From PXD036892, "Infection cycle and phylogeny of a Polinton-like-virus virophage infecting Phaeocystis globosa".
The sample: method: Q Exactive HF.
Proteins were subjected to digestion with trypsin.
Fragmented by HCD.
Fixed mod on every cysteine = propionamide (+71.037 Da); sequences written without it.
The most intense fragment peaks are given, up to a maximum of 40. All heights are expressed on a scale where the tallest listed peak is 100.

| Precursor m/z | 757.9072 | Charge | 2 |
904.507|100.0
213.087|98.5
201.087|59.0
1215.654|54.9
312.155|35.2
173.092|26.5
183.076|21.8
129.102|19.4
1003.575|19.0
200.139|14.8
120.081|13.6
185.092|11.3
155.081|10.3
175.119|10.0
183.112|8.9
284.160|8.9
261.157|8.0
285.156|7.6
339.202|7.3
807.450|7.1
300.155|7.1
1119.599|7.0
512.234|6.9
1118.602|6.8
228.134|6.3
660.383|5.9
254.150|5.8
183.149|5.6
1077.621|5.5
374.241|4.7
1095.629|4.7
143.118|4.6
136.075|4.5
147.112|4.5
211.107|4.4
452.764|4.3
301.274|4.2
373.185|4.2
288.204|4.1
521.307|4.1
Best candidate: EAVPDVPFQMLLR, probability 99%
Modified residues: none
Formula: C69H111N17O19S
Monoisotopic mass: 1513.7963 Da
Mass error: +2.3 ppm
Share of listed intensity explained: 77%
Residues the ladder does not order: E1-A2, Q9-L11
Peak assignments: 904.507 y7, 213.087 int(PD), 201.087 b2, 1215.654 y10, 312.155 int(VPD), 173.092 a2, 183.076 b2-H2O, 1003.575 y8, 120.081 Imm-F, 185.092 int(PD-CO), 175.119 y1, 807.450 y6, 300.155 b3, 1119.599 y9 iso1, 512.234 b5, 1118.602 y9, 660.383 y5, 373.185 int(PFQ), 288.204 y2